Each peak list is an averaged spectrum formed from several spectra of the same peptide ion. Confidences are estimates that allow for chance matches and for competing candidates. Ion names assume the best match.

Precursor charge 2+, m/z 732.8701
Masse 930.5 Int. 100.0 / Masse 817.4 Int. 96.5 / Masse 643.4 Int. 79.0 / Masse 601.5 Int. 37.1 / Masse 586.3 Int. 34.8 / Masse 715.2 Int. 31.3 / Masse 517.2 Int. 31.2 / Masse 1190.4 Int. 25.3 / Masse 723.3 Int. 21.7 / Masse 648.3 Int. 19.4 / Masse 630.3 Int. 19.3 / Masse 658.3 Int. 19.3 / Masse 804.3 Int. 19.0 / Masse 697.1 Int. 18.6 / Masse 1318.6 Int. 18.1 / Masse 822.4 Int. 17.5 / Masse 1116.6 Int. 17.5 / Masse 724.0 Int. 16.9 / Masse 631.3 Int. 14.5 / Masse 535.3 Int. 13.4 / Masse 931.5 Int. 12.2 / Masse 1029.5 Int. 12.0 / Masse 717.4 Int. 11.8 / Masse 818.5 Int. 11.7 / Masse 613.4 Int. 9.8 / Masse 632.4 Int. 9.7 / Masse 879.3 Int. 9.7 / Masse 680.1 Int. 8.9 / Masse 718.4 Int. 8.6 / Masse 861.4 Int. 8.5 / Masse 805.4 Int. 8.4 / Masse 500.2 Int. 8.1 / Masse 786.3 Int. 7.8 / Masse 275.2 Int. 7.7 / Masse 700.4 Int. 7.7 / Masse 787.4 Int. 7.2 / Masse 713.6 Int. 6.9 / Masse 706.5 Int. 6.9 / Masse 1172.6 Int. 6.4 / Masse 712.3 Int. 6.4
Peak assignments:
  275.2 y2
  586.3 y5
  643.4 y6
  817.4 y8
  930.5 y9
  1029.5 y10
  1116.6 y11
  535.3 b5
  648.3 b6
  822.4 b8
  879.3 b9
  1318.6 b13
  712.3 y7-H2O
  517.2 b5-H2O
  630.3 b6-H2O
  717.4 b7-H2O
  804.3 b8-H2O
  861.4 b9-H2O
  1172.6 b12-H2O
  724.0 precursor-H2O(2+)
  818.5 y8 isotope
  931.5 y9 isotope
Candidates:
  SNFSVISSGPDVQK - near certain
Modified residues: none
Theoretical neutral mass: 1463.7256 Da
Share of listed intensity explained: 69%
Protein's organism: Schizosaccharomyces pombe

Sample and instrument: Sample species: Schizosaccharomyces pombe. Fragmented by CID. Fragments were measured at unit resolution, so match them within 0.5 m/z.